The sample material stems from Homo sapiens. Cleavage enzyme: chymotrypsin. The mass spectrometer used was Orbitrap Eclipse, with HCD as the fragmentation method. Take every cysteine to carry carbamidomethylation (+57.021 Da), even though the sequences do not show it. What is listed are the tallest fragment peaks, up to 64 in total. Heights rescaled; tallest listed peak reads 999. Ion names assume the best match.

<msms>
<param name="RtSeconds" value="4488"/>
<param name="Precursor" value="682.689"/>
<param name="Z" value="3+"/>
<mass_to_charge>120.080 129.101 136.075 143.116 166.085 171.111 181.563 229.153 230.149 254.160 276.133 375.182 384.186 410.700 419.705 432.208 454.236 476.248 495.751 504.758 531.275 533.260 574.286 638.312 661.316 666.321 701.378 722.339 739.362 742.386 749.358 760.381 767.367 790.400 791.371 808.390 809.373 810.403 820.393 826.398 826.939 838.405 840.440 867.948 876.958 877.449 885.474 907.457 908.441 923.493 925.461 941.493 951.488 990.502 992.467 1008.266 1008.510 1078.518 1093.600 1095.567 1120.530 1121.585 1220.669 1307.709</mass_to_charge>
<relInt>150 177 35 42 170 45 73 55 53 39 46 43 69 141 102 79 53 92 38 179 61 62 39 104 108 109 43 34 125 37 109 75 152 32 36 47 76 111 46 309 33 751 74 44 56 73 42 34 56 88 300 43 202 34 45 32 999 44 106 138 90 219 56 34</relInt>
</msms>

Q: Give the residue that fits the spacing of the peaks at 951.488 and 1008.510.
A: It works out to 57.022, which fits glycine (G) (residue mass 57.021).

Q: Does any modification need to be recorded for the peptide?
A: No reportable modification.

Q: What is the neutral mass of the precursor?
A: Result 2045.045 Da; calc: (m/z − 1.00728) × 3.

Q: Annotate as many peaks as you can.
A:
166.09,y1
638.31,y5
739.36,y6
826.40,y7
925.46,y8
1095.57,y10
254.16,b2
454.24,b4
666.32,b6
767.37,b7
384.19,b7(2+)
838.41,b8
419.71,b8(2+)
951.49,b9
476.25,b9(2+)
1008.51,b10
504.76,b10(2+)
1121.59,b11
1220.67,b12
876.96,b17(2+)
276.13,y2-18
722.34,y6-17
808.39,y7-18
809.37,y7-17
907.46,y8-18
908.44,y8-17
749.36,b7-18
375.18,b7-18(2+)
820.39,b8-18
410.70,b8-18(2+)
990.50,b10-18
495.75,b10-18(2+)
867.95,b17-18(2+)
810.40,a8
923.49,a9
1093.60,a11
143.12,int(LG-28)
171.11,int(LG)
230.15,int(TK)
432.21,int(STKD)
120.08,imm F

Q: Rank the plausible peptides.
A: RPEAPDTALGIVSTKDTQF (confidence 99%)

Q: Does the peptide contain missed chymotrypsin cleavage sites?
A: 1, namely after L9.